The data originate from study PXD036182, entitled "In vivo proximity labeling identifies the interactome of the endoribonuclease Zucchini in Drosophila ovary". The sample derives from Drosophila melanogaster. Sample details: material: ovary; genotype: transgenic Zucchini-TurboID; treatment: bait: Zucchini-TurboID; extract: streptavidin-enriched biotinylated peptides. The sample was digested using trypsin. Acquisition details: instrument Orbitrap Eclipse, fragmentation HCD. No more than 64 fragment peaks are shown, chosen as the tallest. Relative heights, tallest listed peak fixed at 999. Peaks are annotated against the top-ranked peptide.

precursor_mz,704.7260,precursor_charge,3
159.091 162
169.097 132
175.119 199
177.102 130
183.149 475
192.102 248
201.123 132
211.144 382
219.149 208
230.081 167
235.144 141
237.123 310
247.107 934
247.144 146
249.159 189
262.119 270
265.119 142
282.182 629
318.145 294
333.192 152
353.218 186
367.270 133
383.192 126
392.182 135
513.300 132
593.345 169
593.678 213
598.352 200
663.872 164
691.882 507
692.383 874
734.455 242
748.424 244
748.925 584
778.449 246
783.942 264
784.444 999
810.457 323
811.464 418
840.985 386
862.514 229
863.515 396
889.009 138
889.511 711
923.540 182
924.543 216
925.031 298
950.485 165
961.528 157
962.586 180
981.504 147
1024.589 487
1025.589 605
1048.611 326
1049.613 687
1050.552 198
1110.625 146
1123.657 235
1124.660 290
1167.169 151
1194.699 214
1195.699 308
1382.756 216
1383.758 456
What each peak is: 175.119 y1; 237.123 a2; 247.107 b2-H2O; 265.119 b2; 282.182 internal-APL; 318.145 b3-H2O; 353.218 internal-APLA; 691.882 y13²⁺; 748.424 y14²⁺; 783.942 y15²⁺; 810.457 y7; 889.009 y17²⁺; 923.540 y8; 1024.589 y9; 1025.589 y9 iso1; 1123.657 y10; 1124.660 y10 iso1; 1194.699 y11; 1195.699 y11 iso1; 1382.756 y13
Hits:
#1 YTAPLAIGMAVTLGH[+57.0215]LGTIR (0.70)
#2 something unlisted (0.30)
Neutral mass: 2111.156 Da